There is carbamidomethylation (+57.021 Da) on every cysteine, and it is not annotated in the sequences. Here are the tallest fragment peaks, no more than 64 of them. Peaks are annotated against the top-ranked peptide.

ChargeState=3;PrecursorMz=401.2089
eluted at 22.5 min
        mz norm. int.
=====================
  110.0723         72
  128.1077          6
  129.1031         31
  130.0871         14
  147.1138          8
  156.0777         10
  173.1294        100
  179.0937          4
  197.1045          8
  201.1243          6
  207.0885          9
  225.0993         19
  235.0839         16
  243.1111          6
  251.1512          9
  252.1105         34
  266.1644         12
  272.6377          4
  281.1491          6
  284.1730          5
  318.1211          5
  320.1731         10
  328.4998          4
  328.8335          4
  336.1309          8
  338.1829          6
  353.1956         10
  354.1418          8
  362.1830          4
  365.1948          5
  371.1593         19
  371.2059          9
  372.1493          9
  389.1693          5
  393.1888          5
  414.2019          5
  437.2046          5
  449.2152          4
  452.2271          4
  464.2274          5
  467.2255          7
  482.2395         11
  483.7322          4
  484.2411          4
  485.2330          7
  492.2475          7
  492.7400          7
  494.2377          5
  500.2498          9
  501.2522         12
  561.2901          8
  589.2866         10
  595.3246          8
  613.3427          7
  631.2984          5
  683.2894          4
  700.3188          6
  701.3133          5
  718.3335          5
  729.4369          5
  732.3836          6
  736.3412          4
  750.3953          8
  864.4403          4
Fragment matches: 110.0723 = imm(H), 129.1031 = y1-H2O, 130.0871 = y1-NH3, 147.1138 = y1, 173.1294 = a2, 197.1045 = int SH-CO, 201.1243 = b2, 207.0885 = int SH-H2O, 225.0993 = int SH, 251.1512 = int LH, 252.1105 = int HN, 266.1644 = y2-H2O, 284.1730 = y2, 320.1731 = b3-H2O, 336.1309 = int ESH-H2O, 338.1829 = b3, 353.1956 = y3-H2O, 354.1418 = int ESH, 365.1948 = int LHN, 371.2059 = y3, 389.1693 = int HNH, 452.2271 = b4, 467.2255 = int HLES, 482.2395 = y4-H2O, 492.2475 = y8-H2O^2, 492.7400 = y8-NH3^2, 494.2377 = int NHLE, 500.2498 = y4, 501.2522 = y8^2, 561.2901 = a5, 589.2866 = b5, 595.3246 = y5-H2O, 732.3836 = y6-H2O, 750.3953 = y6, 864.4403 = y7
Peptide: SLHNHLESHK
Estimated probability: 99%
Elemental formula: C51H80N18O16; Monoisotopic mass: 1200.6000 Da; Bond coverage: 8 of 9; Neutral mass: 1200.605 Da; Order not shown by the fragments: S1-L2

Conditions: Sample source (organism): Homo sapiens. The fragmentation method was HCD.